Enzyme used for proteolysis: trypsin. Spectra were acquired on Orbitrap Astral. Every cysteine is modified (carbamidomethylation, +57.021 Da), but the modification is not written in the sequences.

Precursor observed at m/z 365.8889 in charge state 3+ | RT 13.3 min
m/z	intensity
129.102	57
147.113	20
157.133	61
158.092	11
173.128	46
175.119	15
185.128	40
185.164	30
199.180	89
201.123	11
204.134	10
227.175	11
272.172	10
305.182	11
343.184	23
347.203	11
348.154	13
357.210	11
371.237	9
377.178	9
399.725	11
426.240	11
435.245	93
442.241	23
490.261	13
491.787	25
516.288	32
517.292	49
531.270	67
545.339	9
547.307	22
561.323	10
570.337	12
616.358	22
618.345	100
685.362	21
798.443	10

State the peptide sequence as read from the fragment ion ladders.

For precursor m/z 365.8889 and charge 3+: neutral mass 1094.645 Da.

y ions read from the C-terminal end; the starting point is water plus a proton (19.018):
y1 147.113: +128.095 = K
y2 204.134: +57.021 = G
y3 305.182: +101.048 = T
y4 442.241: +137.059 = H
y5 570.337: +128.096 = K
y6 685.362: +115.025 = D
y7 798.443: +113.081 = L/I
Interval from the last y ion to the full peptide (MH+): 297.21 = a gap that this step does not resolve

Together the steps give {297.21}LDKHTGK, with each open stretch written as its mass. Each L may be isoleucine.

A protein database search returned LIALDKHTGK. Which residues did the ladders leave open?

LIA accounts for the 297.21 gap (calc. 297.205).
Calculated mass 1094.645 Da; observed 1094.645 Da.

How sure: high
Identified fragments: 435.245 -> y8++, 199.180 -> a2, 129.102 -> y1-H2O, 491.787 -> y9++, 343.184 -> y6++, 442.241 -> y4, 685.362 -> y6, 147.113 -> y1, 570.337 -> y5, 305.182 -> y3, 426.240 -> y8-H2O++, 357.210 -> internal LDK, 227.175 -> b2, 399.725 -> y7++, 798.443 -> y7, 204.134 -> y2